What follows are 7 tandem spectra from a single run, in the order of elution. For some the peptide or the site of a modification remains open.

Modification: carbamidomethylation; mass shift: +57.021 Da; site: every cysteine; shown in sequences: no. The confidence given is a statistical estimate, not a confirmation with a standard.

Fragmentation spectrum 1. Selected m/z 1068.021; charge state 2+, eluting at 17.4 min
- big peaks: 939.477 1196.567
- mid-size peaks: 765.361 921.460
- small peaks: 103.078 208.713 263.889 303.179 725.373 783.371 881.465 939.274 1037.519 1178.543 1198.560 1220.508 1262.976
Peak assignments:
m/z 939.477: b(10)
m/z 1196.567: b(12) +QE
m/z 921.460: b(10)-H2O
m/z 1178.543: b(12)-H2O
Possible peptides: {"MLLSGGDPPAQEWFMVQTK": "tentative"}

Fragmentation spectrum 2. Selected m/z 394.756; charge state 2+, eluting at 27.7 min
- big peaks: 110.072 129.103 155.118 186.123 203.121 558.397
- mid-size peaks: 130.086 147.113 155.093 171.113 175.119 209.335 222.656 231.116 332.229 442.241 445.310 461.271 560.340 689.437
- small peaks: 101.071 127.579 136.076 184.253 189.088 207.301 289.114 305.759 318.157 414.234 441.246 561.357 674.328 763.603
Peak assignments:
m/z 147.113: y(1) +K
m/z 332.229: y(3) +GK
m/z 445.310: y(4) +I
m/z 558.397: y(5) +L
m/z 689.437: y(6) +M
m/z 231.116: b(2) +VM
m/z 129.103: y(1)-H2O
m/z 130.086: y(1)-NH3
m/z 203.121: a(2)
Possible peptides: {"VMLIGKK": "confident"}

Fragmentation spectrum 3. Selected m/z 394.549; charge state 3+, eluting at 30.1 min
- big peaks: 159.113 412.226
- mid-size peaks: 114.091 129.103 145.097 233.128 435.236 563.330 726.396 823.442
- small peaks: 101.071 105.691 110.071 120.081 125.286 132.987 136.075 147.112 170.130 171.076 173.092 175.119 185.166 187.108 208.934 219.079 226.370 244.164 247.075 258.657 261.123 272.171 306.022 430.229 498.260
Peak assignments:
m/z 175.119: y(1) +R
m/z 272.171: y(2) +P
m/z 435.236: y(3) +Y
m/z 563.330: y(4) +K
m/z 726.396: y(5) +Y
m/z 823.442: y(6) +P
m/z 412.226: y(6)++
m/z 498.260: y(8)++ +TA
m/z 187.108: b(2) +SV
m/z 159.113: a(2)
m/z 145.097: internal-TA-CO
m/z 173.092: internal-TA
m/z 233.128: internal-PY-CO
m/z 261.123: internal-PY
m/z 136.075: immonium Y
Possible peptides: {"SVTAPYKYPR": "confident"}

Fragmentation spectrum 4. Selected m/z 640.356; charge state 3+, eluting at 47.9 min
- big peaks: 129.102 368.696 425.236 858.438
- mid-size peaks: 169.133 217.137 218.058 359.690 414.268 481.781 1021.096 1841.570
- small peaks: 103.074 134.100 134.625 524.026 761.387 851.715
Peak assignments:
m/z 414.268: y(4)
m/z 761.387: y(7) +MDT
m/z 858.438: y(8) +P
m/z 368.696: b(6)++
m/z 425.236: b(7)++ +L
m/z 481.781: b(8)++ +L
m/z 129.102: y(1)-H2O
m/z 359.690: b(6)-H2O++
Possible peptides: {"HRQQSVLLVPMDTPGIK": "fairly confident"}

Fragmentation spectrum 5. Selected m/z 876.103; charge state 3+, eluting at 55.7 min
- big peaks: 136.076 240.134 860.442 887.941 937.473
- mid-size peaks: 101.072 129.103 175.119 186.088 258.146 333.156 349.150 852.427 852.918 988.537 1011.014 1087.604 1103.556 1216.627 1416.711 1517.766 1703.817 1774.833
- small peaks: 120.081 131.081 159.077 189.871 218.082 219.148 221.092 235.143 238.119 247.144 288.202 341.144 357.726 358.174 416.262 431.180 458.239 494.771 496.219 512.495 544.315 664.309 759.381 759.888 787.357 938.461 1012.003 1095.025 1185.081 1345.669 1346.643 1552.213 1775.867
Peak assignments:
m/z 175.119: y(1) +R
m/z 288.202: y(2) +L
m/z 416.262: y(3) +Q
m/z 544.315: y(4) +Q
m/z 860.442: y(7) +GCV
m/z 988.537: y(8) +K
m/z 494.771: y(8)++
m/z 1087.604: y(9) +V
m/z 1216.627: y(10) +E
m/z 1345.669: y(11) +E
m/z 1416.711: y(12) +A
m/z 1517.766: y(13) +T
m/z 759.381: y(13)++
m/z 1703.817: y(15) +GE
m/z 887.941: y(16)++ +A
m/z 937.473: y(17)++ +V
m/z 1011.014: y(18)++ +F
m/z 1103.556: y(20)++ +GQ
m/z 1185.081: y(21)++ +Y
m/z 159.077: b(2) +AS
m/z 258.146: b(3) +V
m/z 852.427: b(8)
m/z 1095.025: y(20)-NH3++
m/z 240.134: b(3)-H2O
m/z 131.081: a(2)
m/z 186.088: internal-GQ
m/z 219.148: internal-FV-CO
m/z 221.092: internal-YG
m/z 247.144: internal-FV
m/z 333.156: internal-GQF
m/z 349.150: internal-YGQ
m/z 431.180: internal-ETAE
m/z 496.219: internal-YGQF
m/z 101.072: immonium Q
m/z 120.081: immonium F
m/z 136.076: immonium Y
m/z 759.888: y(13)++ iso1
Possible peptides: {"ASVYGQFVAGETAEEVKGCVQQLR": "confident"}

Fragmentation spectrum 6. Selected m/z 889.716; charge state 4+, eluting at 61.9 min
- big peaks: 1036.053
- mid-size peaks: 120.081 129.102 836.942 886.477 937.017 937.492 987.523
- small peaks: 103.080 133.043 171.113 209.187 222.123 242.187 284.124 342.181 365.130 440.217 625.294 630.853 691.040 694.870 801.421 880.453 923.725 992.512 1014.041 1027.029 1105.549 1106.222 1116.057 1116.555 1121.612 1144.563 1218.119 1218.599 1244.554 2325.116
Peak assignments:
m/z 694.870: y(12)++
m/z 801.421: y(14)++ +NV
m/z 836.942: y(15)++ +A
m/z 886.477: y(16)++ +V
m/z 937.017: y(17)++ +T
m/z 987.523: y(18)++ +T
m/z 1036.053: y(19)++ +P
m/z 691.040: y(19)+++
m/z 1116.057: y(20)++ +C
m/z 1144.563: y(21)++ +G
m/z 1218.119: y(22)++ +F
m/z 1105.549: y(31)+++
m/z 242.187: b(2) +LK
m/z 1027.029: y(19)-H2O++
m/z 171.113: internal-VA
m/z 284.124: internal-PAD
m/z 342.181: internal-PPF
m/z 365.130: internal-FGC
m/z 625.294: internal-PPFPAD
m/z 120.081: immonium F
m/z 133.043: immonium C(cam)
m/z 1116.555: y(20)++ iso1
Possible peptides: {"LKPPFPADVGVFGCPTTVANVETVAVSPTICRR": "fairly confident"}

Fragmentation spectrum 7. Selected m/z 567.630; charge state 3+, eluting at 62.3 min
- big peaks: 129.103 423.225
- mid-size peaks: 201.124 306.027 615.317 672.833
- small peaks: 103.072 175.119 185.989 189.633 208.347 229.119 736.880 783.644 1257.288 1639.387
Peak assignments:
m/z 175.119: y(1) +R
m/z 423.225: y(6)++
m/z 615.317: y(10)++
m/z 672.833: y(11)++ +D
m/z 736.880: y(12)++ +K
m/z 229.119: b(2) +DL
m/z 201.124: a(2)
Possible peptides: {"DLKDIVGDFRGFYR": "fairly confident"}

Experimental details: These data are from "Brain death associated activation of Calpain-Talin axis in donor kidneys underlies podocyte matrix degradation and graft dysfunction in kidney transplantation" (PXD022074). Organism: Homo sapiens. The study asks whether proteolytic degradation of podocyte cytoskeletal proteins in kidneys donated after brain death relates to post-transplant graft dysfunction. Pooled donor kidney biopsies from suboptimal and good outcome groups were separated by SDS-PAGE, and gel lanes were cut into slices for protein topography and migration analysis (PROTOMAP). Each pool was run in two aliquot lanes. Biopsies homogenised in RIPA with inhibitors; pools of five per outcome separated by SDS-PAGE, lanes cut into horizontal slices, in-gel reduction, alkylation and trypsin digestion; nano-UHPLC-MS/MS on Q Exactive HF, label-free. Conditions of this sample: run type: fraction series; material: kidney cortex biopsy, pooled; fraction: gel slice 14. For digestion, trypsin was used. Mass spectrometer used: Q Exactive HF.